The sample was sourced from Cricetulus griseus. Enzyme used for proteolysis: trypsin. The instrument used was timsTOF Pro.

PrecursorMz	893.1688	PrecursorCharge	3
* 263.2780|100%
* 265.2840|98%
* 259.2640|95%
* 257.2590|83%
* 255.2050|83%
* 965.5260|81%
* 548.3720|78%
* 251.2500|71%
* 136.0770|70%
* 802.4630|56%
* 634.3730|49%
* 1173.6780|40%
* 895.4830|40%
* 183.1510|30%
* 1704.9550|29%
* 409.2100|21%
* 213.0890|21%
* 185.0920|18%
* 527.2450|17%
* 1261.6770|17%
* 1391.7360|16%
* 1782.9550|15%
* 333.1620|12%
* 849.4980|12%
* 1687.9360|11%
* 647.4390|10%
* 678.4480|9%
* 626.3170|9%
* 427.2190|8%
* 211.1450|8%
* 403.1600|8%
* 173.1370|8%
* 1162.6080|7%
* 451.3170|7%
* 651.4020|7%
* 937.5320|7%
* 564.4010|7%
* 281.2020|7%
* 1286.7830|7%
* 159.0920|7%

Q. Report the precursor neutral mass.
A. That works out to 2676.485 Da: (m/z − 1.00728) × 3.

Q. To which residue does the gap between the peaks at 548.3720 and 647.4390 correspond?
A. A difference of 99.0670 is observed; it matches valine (V), residue mass 99.0684.

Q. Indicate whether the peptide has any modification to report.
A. Yes, it is modified: a TMTpro tag on the N-terminus and a TMTpro tag on K19.

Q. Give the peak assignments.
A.
m/z 451.3170: y1
m/z 548.3720: y2
m/z 647.4390: y3
m/z 849.4980: y5
m/z 1173.6780: y8
m/z 634.3730: b3
m/z 802.4630: b5
m/z 965.5260: b6
m/z 1391.7360: b10
m/z 937.5320: a6
m/z 427.2190: internal PDIT
m/z 527.2450: internal PLNSD
m/z 626.3170: internal PLNSDV
m/z 136.0770: imm. Y

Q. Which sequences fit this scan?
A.
1) (tmtpro)-TLDPAYPDITLPLNSDVPK(tmtpro) 99%